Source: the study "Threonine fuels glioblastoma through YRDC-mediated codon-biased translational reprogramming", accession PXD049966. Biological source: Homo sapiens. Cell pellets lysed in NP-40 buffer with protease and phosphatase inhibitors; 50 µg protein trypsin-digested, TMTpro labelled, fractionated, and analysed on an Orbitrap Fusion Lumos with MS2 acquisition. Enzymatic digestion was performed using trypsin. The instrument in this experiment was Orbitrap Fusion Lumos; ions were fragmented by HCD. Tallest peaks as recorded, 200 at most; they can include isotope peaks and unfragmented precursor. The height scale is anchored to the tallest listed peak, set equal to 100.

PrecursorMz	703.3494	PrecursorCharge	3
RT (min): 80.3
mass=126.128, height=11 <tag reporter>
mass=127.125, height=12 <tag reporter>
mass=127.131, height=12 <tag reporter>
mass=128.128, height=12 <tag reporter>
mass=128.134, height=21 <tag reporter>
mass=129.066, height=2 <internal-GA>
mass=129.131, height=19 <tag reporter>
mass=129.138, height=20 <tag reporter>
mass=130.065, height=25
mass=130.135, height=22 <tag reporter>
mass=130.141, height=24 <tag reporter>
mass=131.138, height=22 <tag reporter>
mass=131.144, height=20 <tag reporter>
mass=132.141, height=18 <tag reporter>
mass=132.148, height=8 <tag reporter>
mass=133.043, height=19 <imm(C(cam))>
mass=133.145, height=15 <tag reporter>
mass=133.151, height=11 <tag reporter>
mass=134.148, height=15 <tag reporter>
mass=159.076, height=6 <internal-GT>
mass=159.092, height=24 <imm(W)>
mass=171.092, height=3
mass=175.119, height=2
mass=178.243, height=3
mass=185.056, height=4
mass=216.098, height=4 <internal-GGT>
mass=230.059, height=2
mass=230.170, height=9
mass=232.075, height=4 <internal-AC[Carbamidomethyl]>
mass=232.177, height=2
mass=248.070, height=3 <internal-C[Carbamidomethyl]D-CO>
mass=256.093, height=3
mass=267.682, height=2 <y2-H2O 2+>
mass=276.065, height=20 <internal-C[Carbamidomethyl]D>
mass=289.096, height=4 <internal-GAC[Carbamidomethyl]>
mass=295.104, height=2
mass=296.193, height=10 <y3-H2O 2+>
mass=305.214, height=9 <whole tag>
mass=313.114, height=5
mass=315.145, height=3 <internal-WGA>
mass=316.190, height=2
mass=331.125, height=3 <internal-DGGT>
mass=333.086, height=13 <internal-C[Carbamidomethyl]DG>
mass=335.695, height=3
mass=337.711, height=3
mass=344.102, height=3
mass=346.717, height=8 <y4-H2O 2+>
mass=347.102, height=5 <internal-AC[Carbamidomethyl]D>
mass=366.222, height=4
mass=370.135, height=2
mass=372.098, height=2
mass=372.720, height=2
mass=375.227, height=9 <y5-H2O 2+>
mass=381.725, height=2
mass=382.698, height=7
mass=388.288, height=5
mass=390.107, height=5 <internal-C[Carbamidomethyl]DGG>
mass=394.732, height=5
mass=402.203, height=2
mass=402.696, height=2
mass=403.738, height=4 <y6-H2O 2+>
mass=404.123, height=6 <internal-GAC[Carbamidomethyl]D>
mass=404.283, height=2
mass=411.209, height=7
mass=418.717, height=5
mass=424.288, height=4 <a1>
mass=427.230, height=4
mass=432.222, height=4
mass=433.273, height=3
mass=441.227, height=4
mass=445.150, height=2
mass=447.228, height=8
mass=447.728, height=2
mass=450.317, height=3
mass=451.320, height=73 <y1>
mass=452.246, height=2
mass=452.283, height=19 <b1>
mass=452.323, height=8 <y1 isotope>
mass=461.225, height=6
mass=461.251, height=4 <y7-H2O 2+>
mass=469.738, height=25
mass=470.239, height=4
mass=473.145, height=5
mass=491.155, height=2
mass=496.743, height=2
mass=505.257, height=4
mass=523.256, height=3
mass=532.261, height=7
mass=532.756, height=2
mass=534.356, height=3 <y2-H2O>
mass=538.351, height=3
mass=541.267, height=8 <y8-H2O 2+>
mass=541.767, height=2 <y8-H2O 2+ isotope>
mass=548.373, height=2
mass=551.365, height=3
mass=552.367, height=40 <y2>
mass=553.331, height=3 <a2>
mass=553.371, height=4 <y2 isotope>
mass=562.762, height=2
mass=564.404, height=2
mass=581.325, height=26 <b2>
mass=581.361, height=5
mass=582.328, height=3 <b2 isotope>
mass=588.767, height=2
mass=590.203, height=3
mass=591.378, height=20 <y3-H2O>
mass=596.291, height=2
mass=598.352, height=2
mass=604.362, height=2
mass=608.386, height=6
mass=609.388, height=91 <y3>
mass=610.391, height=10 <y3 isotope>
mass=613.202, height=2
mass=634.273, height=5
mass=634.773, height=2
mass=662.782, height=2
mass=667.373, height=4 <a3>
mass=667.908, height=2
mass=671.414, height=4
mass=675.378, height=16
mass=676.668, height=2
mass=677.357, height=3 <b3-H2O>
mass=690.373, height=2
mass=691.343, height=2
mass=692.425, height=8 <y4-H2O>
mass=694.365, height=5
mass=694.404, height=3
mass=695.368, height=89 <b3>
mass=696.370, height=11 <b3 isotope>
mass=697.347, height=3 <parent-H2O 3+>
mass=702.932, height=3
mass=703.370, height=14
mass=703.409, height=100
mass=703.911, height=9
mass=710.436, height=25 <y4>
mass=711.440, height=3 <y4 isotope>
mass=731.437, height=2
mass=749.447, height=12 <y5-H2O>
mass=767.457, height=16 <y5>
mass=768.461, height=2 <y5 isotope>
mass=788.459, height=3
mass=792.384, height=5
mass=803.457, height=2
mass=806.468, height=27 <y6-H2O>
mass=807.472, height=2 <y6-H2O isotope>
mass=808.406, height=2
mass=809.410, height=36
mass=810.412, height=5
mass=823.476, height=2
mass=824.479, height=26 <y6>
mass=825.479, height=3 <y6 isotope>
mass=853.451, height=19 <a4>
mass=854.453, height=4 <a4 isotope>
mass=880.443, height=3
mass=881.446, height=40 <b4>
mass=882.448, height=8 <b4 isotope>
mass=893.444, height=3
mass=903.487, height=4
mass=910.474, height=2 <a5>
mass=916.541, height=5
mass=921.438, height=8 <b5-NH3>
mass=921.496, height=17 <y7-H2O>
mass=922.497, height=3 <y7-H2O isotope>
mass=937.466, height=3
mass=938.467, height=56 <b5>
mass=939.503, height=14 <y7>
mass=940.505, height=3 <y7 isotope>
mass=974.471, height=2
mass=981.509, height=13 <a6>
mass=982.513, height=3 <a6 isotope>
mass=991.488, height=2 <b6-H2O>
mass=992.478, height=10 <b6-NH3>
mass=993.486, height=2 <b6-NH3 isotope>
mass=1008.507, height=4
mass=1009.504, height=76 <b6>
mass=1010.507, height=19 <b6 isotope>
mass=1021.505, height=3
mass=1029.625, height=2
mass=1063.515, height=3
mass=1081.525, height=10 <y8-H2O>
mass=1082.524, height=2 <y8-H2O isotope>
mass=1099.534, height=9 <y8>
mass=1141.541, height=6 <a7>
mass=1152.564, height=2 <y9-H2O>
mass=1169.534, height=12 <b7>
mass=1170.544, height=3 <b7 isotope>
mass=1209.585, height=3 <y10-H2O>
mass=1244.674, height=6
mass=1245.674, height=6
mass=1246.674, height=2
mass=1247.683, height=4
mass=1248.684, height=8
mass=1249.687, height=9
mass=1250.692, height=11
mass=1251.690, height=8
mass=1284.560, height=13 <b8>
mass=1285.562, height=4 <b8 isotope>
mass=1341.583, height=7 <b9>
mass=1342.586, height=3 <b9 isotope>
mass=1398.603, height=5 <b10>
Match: [TMTpro]-FENWGAC[Carbamidomethyl]DGGTGTK[TMTpro]
Conf.: 99%
Other contenders: none
Modified residues: a TMTpro tag on the N-terminus, carbamidomethylation on C7 and a TMTpro tag on K14 | Molecular formula: C79[13C]14H140N20[15N]4O29S | Calculated mass: 2107.0290 Da | Mass error: -1.2 ppm | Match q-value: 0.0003 | Species: Homo sapiens | Residues the ladder does not order: none